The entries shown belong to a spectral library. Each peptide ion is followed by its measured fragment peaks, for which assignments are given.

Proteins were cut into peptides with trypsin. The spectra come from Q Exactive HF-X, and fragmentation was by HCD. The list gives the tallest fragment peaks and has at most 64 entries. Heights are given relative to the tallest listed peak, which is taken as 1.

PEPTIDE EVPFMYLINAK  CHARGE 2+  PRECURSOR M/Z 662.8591
{101.07, 0.049} {102.06, 0.074}(a(1)) {120.08, 0.252}(immonium F) {129.10, 0.171}(y(1)-H2O) {130.09, 0.110}(y(1)-NH3)
{136.08, 0.094}(immonium Y) {143.12, 0.040} {147.11, 0.182}(y(1)) {156.10, 0.053} {157.14, 0.055}
{175.11, 0.042} {183.12, 0.240} {185.09, 0.085} {187.15, 0.047} {197.13, 0.068}(int(VP))
{199.18, 0.109}(int(LI-CO)) {201.13, 0.986}(a(2)) {203.11, 0.078} {211.11, 0.092}(b(2)-H2O) {215.14, 0.068}
{217.14, 1.000}(int(PF-CO)) {218.15, 0.064}(y(2)) {227.18, 0.057}(int(LI)) {228.14, 0.044}(int(IN)) {229.12, 0.207}(b(2))
{229.16, 0.046} {233.17, 0.091} {245.13, 0.835}(int(PF)) {254.15, 0.046} {268.17, 0.043}
{277.16, 0.041}(int(YL)) {295.11, 0.045}(int(MY)) {298.18, 0.052}(a(3)) {299.18, 0.061} {300.92, 0.060}
{300.96, 0.048} {308.16, 0.088}(b(3)-H2O) {315.17, 0.080}(y(3)-NH3) {332.20, 0.331}(y(3)) {376.17, 0.239}(int(PFM))
{383.20, 0.043} {408.20, 0.095}(int(MYL)) {427.24, 0.059} {445.28, 0.289}(y(4)) {455.23, 0.081}(b(4)-H2O)
{511.25, 0.067} {539.24, 0.119}(int(PFMY)) {548.80, 0.736}(y(9)^2) {555.27, 0.040}(int(FMYL)) {558.37, 0.266}(y(5))
{624.33, 0.050} {644.35, 0.051} {652.32, 0.162}(int(PFMYL)) {707.35, 0.043} {708.35, 0.050}
{721.43, 0.531}(y(6)) {765.39, 0.072} {836.53, 0.044} {852.48, 0.911}(y(7)) {905.56, 0.061}
{999.55, 0.475}(y(8)) {1007.62, 0.069} {1008.61, 0.088} {1096.60, 0.381}(y(9))
Posterior probability: 99%

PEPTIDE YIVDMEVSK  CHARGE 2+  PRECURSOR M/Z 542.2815
{102.06, 0.059}(immonium E) {129.10, 0.013}(y(1)-H2O) {130.07, 0.024} {136.08, 0.269}(immonium Y) {138.09, 0.026}
{141.10, 0.051} {147.11, 0.012}(y(1)) {155.12, 0.139} {158.09, 0.024} {159.09, 0.060}
{175.12, 0.122} {183.12, 0.199} {200.14, 1.000} {201.13, 0.055} {211.11, 0.104}
{211.13, 0.011} {215.14, 0.043} {223.11, 0.012} {228.14, 0.291} {234.15, 0.031}(y(2))
{243.14, 0.029} {249.16, 0.301}(a(2)) {251.11, 0.012} {253.12, 0.013} {261.09, 0.015}
{270.13, 0.021} {277.16, 0.063}(b(2)) {298.15, 0.041} {300.93, 0.038} {321.16, 0.030}
{322.15, 0.025} {323.13, 0.035} {333.22, 0.032}(y(3)) {338.19, 0.034} {339.17, 0.013}
{340.16, 0.043} {355.16, 0.023} {357.18, 0.151} {376.12, 0.028} {408.20, 0.018}
{413.15, 0.014} {419.81, 0.011} {425.22, 0.339} {433.18, 0.012} {462.26, 0.013}(y(4))
{475.19, 0.054} {489.73, 0.061} {515.72, 0.013} {522.24, 0.011} {523.22, 0.021}
{524.73, 0.018} {540.25, 0.227} {593.31, 0.050}(y(5)) {708.33, 0.063}(y(6)) {709.32, 0.035}
{726.33, 0.577} {807.40, 0.177}(y(7)) {837.36, 0.116} {855.18, 0.011} {855.38, 0.697}
{865.37, 0.013} {920.49, 0.024}(y(8)) {968.46, 0.023} {978.45, 0.145}
Posterior probability: 99%

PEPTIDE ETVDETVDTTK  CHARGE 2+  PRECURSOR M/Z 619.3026
{102.06, 0.040}(a(1)) {105.05, 0.036} {129.10, 0.089}(y(1)-H2O) {130.09, 0.053}(y(1)-NH3) {136.08, 1.000}
{140.07, 0.109} {147.11, 0.092}(y(1)) {158.08, 0.035} {173.13, 0.079} {181.06, 0.059}
{181.10, 0.526} {183.15, 0.118} {185.09, 0.110} {187.11, 0.033} {195.08, 0.047}
{201.13, 0.040} {203.11, 0.121}(a(2)) {211.15, 0.060} {213.09, 0.254}(b(2)-H2O) {215.11, 0.105}
{231.10, 0.144}(b(2)) {245.08, 0.106} {248.16, 0.060}(y(2)) {258.08, 0.048} {264.14, 0.034}
{266.15, 0.086} {275.11, 0.157} {284.17, 0.042} {292.13, 0.337} {294.15, 0.133}
{312.16, 0.112}(b(3)-H2O) {328.12, 0.037} {349.21, 0.104}(y(3)) {381.18, 0.048} {399.19, 0.030}
{427.19, 0.118}(b(4)-H2O) {446.23, 0.032}(y(4)-H2O) {464.24, 0.199}(y(4)) {472.26, 0.041} {472.75, 0.185}
{473.26, 0.282} {518.26, 0.047} {528.28, 0.055} {563.31, 0.145}(y(5)) {601.30, 0.036}
{639.27, 0.035} {646.34, 0.037} {654.83, 0.033} {664.36, 0.307}(y(6)) {733.36, 0.077}
{734.36, 0.177} {775.40, 0.072}(y(7)-H2O) {793.40, 0.203}(y(7)) {799.39, 0.036} {847.45, 0.040}
{848.45, 0.050} {890.42, 0.077}(y(8)-H2O) {908.43, 0.500}(y(8)) {927.49, 0.051} {928.48, 0.038}
{943.50, 0.126} {944.50, 0.462} {945.50, 0.923} {1007.50, 0.197}(y(9))
Posterior probability: 99%

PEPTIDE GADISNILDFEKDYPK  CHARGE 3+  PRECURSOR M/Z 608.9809
{101.07, 0.965}(a(2)) {120.08, 0.213}(immonium F) {129.07, 0.830}(b(2)) {129.10, 0.226}(y(1)-H2O) {130.09, 0.068}(y(1)-NH3)
{136.08, 0.140}(immonium Y) {147.12, 0.153}(y(1)) {171.12, 0.059} {172.11, 0.085} {173.13, 0.083}(int(IS-CO))
{183.12, 0.094}(int(IS-H2O)) {185.06, 0.057} {187.07, 0.073}(int(AD)) {187.15, 0.151} {199.18, 0.098}
{200.14, 0.274}(int(NI-CO)) {201.13, 0.886}(int(IS)) {202.09, 0.707}(int(SN)) {215.14, 0.087} {217.14, 0.072}
{226.16, 0.104}(y(2)-H2O) {228.14, 0.176}(int(NI)) {229.12, 0.247}(int(DI)) {244.10, 1.000}(b(3)) {244.17, 0.568}(y(2))
{245.14, 0.062} {287.18, 0.089} {297.16, 0.060}(int(ISN-H2O)) {300.93, 0.100} {315.17, 0.465}(int(ISN))
{329.19, 0.245}(a(4)) {357.18, 0.060}(b(4)) {400.26, 0.057} {407.24, 0.305}(y(3)) {412.19, 0.093}
{428.26, 0.073}(int(ISNI)) {430.20, 0.093}(int(DISN)) {463.74, 0.063}(y(7)^2) {521.25, 0.074}(y(8)^2) {522.26, 0.102}(y(4))
{531.29, 0.073} {543.28, 0.134} {577.80, 0.182}(y(9)^2) {634.34, 0.156}(y(10)^2) {650.36, 0.140}(y(5))
{683.32, 0.056} {691.36, 0.148}(y(11)^2) {734.88, 0.761}(y(12)^2) {748.36, 0.061} {779.40, 0.101}(y(6))
{791.42, 0.128}(y(13)^2) {798.34, 0.084} {839.43, 0.097} {848.93, 0.208}(y(14)^2) {874.48, 0.084}
{911.43, 0.086} {926.47, 0.206}(y(7)) {990.62, 0.058} {1002.51, 0.059} {1041.50, 0.461}(y(8))
{1062.52, 0.091} {1154.59, 0.501}(y(9)) {1225.59, 0.093} {1267.68, 0.085}(y(10))
Posterior probability: 99%

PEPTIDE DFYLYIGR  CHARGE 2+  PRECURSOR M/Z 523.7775
{102.06, 0.020} {110.07, 0.043} {112.09, 0.016}(immonium R-NH3) {119.05, 0.023} {120.08, 0.263}(immonium F)
{129.10, 0.045} {130.07, 0.025} {136.08, 0.822}(immonium Y) {147.11, 0.034} {158.10, 0.025}(y(1)-NH3)
{159.09, 0.028} {172.11, 0.016} {175.09, 0.076} {175.12, 0.107}(y(1)) {181.06, 0.017}
{181.10, 0.031} {185.17, 0.040} {187.15, 0.024} {190.09, 0.021} {197.13, 0.017}
{199.18, 0.030} {201.13, 0.032} {213.16, 0.016} {215.12, 0.033}(y(2)-NH3) {215.14, 0.022}
{217.10, 0.044} {218.08, 0.016} {221.13, 0.030} {229.12, 0.019} {231.12, 0.016}
{232.14, 0.106}(y(2)) {235.11, 1.000}(a(2)) {244.17, 0.016} {249.16, 0.189}(int(YL-CO)) {258.13, 0.015}
{263.11, 0.381}(b(2)) {277.16, 0.116}(int(YL)) {283.15, 0.021}(int(FY-CO)) {288.21, 0.021} {292.13, 0.038}
{300.96, 0.019} {304.20, 0.034} {311.14, 0.017}(int(FY)) {328.20, 0.037}(y(3)-NH3) {344.20, 0.041}
{345.23, 0.165}(y(3)) {348.21, 0.020} {380.17, 0.023} {381.15, 0.035} {397.26, 0.020}
{426.17, 0.137}(b(3)) {440.22, 0.031}(int(YLY)) {491.27, 0.024}(y(4)-NH3) {508.29, 0.708}(y(4)) {607.40, 0.079}
{621.38, 0.610}(y(5)) {678.44, 0.016} {704.39, 0.052} {734.91, 0.018} {735.41, 0.019}
{779.48, 0.029} {784.45, 0.578}(y(6)) {831.51, 0.015} {941.50, 0.016}
Posterior probability: 99%

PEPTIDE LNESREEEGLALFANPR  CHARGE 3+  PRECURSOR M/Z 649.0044
{120.08, 0.364}(immonium F) {129.10, 0.125} {136.08, 0.291} {143.12, 0.083}(int(GL-CO)) {147.11, 0.124}
{157.10, 0.082} {157.14, 0.110}(int(LA-CO)) {171.12, 0.200}(int(GL)) {171.15, 0.153} {173.13, 0.100}
{175.12, 0.095}(y(1)) {183.12, 0.084} {185.13, 0.090}(int(LA)) {191.12, 0.121}(int(FA-CO)) {199.11, 0.142}
{199.15, 0.138} {201.13, 0.490} {219.12, 0.086}(int(FA)) {228.14, 0.164}(b(2)) {229.12, 0.123}
{233.13, 0.072} {233.17, 0.072} {235.15, 0.105} {255.15, 0.106}(y(2)-NH3) {261.13, 0.117}
{272.17, 0.136}(y(2)) {300.94, 0.083} {360.20, 0.094} {362.18, 0.266} {381.22, 0.072}
{386.22, 0.149}(y(3)) {457.26, 0.538}(y(4)) {461.25, 0.166} {522.74, 0.151}(b(9)^2) {559.32, 0.081}
{565.29, 0.294} {572.97, 0.198} {598.33, 0.122} {604.33, 1.000}(y(5)) {606.33, 0.071}
{666.35, 0.080} {716.38, 0.082} {717.41, 0.564}(y(6)) {723.38, 0.309} {747.40, 0.108}
{788.45, 0.434}(y(7)) {810.42, 0.079} {836.46, 0.423} {845.44, 0.089} {858.95, 0.100}
{859.44, 0.172}(y(15)^2) {860.47, 0.147} {916.47, 0.136}(y(16)^2) {935.53, 0.173} {989.53, 0.111}
{1031.54, 0.132} {1044.47, 0.354}(b(9)) {1080.55, 0.076} {1098.60, 0.141} {1102.61, 0.146}
{1115.50, 0.071} {1157.56, 0.129}(b(10)) {1184.55, 0.073} {1228.60, 0.261}(b(11))
Posterior probability: 99%